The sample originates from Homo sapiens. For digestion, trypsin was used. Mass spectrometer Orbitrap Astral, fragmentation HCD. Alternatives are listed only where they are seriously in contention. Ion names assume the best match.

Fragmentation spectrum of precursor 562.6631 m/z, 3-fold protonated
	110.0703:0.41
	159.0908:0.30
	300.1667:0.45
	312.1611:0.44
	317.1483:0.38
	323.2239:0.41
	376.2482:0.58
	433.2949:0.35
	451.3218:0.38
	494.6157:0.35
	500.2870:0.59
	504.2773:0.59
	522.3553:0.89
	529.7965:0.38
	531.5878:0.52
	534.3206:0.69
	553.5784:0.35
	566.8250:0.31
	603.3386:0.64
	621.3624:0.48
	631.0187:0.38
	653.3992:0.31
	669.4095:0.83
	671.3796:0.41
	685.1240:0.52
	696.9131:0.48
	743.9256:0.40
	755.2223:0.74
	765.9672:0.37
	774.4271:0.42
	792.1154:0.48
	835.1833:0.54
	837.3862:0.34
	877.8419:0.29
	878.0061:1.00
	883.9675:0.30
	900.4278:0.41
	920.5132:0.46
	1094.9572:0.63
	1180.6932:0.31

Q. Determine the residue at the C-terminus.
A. K (lysine).

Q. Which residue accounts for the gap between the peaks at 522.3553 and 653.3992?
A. The spacing of 131.0439 matches methionine (M), whose residue mass is 131.0405.

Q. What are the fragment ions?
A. y1 = 451.3218 | y2 = 522.3553 | b3 = 534.3206 | b4-18 = 603.3386 | b4 = 621.3624 | y3 = 653.3992 | b7 = 920.5132

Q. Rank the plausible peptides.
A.
1) [TMTpro]-TGASLADIMAK[TMTpro] | 0.99

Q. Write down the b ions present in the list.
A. b3, b4 and b7.

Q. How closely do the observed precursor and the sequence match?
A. By calculation the m/z is 562.6632, which means an error of -0.2 ppm.

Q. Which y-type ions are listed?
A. y1, y2 and y3.

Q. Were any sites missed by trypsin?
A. No missed cleavages.